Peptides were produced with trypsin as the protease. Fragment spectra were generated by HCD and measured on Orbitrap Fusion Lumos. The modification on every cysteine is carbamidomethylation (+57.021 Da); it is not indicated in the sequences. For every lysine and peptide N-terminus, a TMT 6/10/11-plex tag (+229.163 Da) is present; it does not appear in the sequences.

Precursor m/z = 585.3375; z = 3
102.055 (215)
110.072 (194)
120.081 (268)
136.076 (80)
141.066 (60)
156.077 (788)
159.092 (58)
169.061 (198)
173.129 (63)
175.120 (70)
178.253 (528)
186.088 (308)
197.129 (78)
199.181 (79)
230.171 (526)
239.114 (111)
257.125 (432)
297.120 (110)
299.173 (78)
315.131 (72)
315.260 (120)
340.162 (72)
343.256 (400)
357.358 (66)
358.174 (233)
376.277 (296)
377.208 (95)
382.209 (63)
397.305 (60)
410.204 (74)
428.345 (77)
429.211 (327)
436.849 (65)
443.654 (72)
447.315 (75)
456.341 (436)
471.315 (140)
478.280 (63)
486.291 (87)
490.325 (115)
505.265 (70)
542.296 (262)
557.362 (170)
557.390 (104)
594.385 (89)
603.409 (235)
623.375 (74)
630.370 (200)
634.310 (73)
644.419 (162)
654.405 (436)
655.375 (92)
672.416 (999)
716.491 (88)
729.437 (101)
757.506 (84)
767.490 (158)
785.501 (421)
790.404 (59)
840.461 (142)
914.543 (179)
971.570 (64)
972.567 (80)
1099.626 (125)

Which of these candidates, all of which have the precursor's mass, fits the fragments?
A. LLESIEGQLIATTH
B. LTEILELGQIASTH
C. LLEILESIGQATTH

Pick A, LLESIEGQLIATTH.

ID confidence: almost certain
Peak annotations: y(1) (156.08); y(2) (257.13); y(3) (358.17); y(4) (429.21); y(5) (542.30); y(6) (655.38); y(8) (840.46); b(1) (343.26); b(2) (456.34); b(4) (672.42); b(5) (785.50); b(6) (914.54); b(7) (971.57); b(8) (1099.63); y(2)-H2O (239.11); y(3)-H2O (340.16); b(4)-H2O (654.41); b(5)-H2O (767.49); a(1) (315.26); a(2) (428.35); a(3) (557.39); a(4) (644.42); a(5) (757.51); internal GQ (186.09); internal EGQ-H2O (297.12); internal GQL (299.17); internal EGQ (315.13); imm. E (102.06); imm. H (110.07); tag ion (230.17)